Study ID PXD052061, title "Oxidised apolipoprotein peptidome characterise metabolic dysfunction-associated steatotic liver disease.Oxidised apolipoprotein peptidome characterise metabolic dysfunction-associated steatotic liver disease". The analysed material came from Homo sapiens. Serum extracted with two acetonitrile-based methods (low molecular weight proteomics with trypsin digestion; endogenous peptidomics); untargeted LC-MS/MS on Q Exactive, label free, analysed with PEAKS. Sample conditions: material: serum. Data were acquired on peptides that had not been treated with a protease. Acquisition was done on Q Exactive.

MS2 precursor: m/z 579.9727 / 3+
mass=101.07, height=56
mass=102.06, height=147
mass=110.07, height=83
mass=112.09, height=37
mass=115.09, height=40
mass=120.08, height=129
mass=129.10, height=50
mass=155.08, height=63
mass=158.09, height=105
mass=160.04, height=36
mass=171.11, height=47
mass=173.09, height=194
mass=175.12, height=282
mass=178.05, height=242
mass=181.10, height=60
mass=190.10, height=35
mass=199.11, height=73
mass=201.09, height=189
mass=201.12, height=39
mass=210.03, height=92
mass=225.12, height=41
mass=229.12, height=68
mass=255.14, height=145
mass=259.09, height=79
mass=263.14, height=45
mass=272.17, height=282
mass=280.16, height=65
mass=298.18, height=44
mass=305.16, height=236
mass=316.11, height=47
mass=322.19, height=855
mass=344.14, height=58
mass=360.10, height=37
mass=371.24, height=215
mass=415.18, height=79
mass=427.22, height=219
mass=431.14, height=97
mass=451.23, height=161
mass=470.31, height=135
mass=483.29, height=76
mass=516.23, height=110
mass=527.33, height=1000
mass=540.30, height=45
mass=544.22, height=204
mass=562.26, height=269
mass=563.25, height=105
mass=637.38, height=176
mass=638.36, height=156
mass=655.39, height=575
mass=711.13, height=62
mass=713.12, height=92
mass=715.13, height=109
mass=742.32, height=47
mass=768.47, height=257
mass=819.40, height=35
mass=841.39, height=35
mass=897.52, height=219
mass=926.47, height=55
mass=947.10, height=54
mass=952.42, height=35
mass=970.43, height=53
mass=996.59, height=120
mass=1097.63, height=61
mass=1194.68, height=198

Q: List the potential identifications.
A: {"AEDDLPTVELQGVVPR": "firm"}

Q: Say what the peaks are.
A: 175.12 y1 +R, 272.17 y2 +P, 371.24 y3 +V, 470.31 y4 +V, 527.33 y5 +G, 655.39 y6 +Q, 768.47 y7 +L, 897.52 y8 +E, 996.59 y9 +V, 1097.63 y10 +T, 1194.68 y11 +P, 201.09 b2 +AE, 316.11 b3 +D, 431.14 b4 +D, 544.22 b5 +L, 742.32 b7 +PT, 841.39 b8 +V, 970.43 b9 +E, 158.09 y1-NH3, 255.14 y2-NH3, 638.36 y6-NH3, 952.42 b9-H2O, 173.09 a2, 516.23 a5, 171.11 internal PT-CO, 181.10 internal PT-H2O, 199.11 internal PT, 201.12 internal TV, 229.12 internal DL, 280.16 internal PTV-H2O, 298.18 internal PTV, 344.14 internal DDL, 360.10 internal EDD, 427.22 internal DLPT, 540.30 internal PTVEL, 101.07 imm. Q, 102.06 imm. E, 112.09 imm. R-NH3

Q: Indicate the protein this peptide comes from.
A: Coagulation factor XIII A chain (F13A1, P00488), residues 23 to 38.

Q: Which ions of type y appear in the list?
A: y1, y2, y3, y4, y5, y6, y7, y8, y9, y10 and y11.

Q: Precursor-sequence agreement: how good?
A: The computed m/z is 579.9721; the error is therefore +1.0 ppm.

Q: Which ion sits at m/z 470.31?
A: The peak at m/z 470.31 belongs to y4, i.e. the last 4 residues (VVPR), charge 1+.